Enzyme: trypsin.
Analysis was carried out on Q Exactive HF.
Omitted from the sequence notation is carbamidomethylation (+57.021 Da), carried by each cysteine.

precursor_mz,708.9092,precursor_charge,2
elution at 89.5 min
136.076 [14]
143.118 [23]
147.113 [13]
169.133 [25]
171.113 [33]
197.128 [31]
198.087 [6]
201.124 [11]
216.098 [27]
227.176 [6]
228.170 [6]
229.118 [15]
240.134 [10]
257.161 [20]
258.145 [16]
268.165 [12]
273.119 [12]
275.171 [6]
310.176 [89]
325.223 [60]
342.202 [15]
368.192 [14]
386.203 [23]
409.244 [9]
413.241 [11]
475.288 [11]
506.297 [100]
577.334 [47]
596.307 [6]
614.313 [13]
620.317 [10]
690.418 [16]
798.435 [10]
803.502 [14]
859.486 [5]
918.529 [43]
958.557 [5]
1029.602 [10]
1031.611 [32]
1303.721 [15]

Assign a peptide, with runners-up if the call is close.
LGSQLDILAPVKY (99%)

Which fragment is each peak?
| m/z | ion |
|---|---|
| 310.176 | y2 |
| 409.244 | y3 |
| 506.297 | y4 |
| 577.334 | y5 |
| 690.418 | y6 |
| 803.502 | y7 |
| 918.529 | y8 |
| 1031.611 | y9 |
| 1303.721 | y12 |
| 171.113 | b2 |
| 258.145 | b3 |
| 386.203 | b4 |
| 614.313 | b6 |
| 240.134 | b3-H2O |
| 368.192 | b4-H2O |
| 596.307 | b6-H2O |
| 143.118 | a2 |
| 169.133 | internal PV-CO |
| 197.128 | internal PV |
| 198.087 | internal SQ-H2O |
| 201.124 | internal LD-CO |
| 216.098 | internal SQ |
| 227.176 | internal IL |
| 228.170 | internal VK |
| 229.118 | internal LD |
| 268.165 | internal APV |
| 273.119 | internal GSQ |
| 325.223 | internal PVK |
| 342.202 | internal LDI |
| 413.241 | internal DILA |
| 136.076 | imm. Y |